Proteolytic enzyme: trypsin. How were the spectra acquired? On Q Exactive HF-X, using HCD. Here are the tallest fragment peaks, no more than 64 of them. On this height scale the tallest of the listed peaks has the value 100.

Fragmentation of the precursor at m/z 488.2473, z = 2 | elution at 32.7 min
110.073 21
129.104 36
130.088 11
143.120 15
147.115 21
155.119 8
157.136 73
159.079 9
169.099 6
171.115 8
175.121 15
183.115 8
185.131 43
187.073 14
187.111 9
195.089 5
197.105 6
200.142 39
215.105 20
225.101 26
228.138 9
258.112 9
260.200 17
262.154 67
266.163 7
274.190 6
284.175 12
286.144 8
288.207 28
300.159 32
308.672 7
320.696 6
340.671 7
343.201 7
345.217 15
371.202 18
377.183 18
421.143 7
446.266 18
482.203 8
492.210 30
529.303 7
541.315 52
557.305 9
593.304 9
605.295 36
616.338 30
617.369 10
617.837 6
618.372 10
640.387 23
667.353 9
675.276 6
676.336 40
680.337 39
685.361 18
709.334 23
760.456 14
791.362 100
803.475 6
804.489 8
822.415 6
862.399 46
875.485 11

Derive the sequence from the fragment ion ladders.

The precursor appears at m/z 488.2473 with charge 2+; its neutral mass is 974.480 Da.

y ions in order from the C-terminus, measured from water plus a proton (19.018):
y1 175.121: +156.103 = R
y2 262.154: +87.033 = S
y3 377.183: +115.029 = D
y4 492.210: +115.027 = D
y5 605.295: +113.085 = L/I
y6 676.336: +71.041 = A
y7 791.362: +115.026 = D
y8 862.399: +71.037 = A
From: last y ion; to: whole peptide (MH+); difference: 113.09 = L/I

With a proton (1.007) as the starting point, the b ladder from the N-terminus reads:
b2 185.131: +184.124 = possibly A + L/I (order not shown)
b3 300.159: +115.028 = D

The spectrum is assigned to LADALDDSR, calculated mass 974.467 Da. Caveat: nothing in these steps tells L from I.

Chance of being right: 99%
Labelled peaks: 157.136: a2, 159.079: int. AD-CO, 175.121: y1, 185.131: b2, 187.073: int. AD, 258.112: int. ADA, 262.154: y2, 300.159: b3, 377.183: y3, 492.210: y4, 605.295: y5, 676.336: y6, 791.362: y7, 862.399: y8
Likely also present: NLSHQEIVGLSHK, 3+, precursor 487.94. Ions: 147.115: y1, 228.138: b2, 284.175: y2, 541.315: y5, 640.387: y6, 709.334: b6, 822.415: b7